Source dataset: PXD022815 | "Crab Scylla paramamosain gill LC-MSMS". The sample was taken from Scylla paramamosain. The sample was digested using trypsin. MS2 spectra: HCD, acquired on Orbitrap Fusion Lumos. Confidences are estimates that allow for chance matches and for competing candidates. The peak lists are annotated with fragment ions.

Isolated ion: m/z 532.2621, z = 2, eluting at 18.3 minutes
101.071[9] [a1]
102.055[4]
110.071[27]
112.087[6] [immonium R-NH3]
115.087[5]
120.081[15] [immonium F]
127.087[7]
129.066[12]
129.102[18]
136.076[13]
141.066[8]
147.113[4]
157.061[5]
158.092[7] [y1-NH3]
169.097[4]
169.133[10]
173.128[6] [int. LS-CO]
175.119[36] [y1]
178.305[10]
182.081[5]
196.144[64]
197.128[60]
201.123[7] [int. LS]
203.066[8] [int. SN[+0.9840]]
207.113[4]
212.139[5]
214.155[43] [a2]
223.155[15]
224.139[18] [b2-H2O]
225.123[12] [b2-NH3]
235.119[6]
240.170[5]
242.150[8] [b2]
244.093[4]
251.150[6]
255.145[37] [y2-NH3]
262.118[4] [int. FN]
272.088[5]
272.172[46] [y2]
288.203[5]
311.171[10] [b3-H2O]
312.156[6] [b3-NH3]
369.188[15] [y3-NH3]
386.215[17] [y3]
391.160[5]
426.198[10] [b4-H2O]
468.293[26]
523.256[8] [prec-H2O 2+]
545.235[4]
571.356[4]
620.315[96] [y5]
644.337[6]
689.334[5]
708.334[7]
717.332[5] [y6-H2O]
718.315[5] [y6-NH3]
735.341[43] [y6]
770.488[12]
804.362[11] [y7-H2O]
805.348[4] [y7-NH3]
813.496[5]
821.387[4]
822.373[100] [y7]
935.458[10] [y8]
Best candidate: QLSN[+0.9840]SFNPR
Match confidence: 99%
Alternative assignments: nothing close
Elemental formula: C45H70N14O16 | Error: +0.2 ppm | Matched intensity: 61% | Species: Scylla paramamosain | Order taken from the database: S5-F6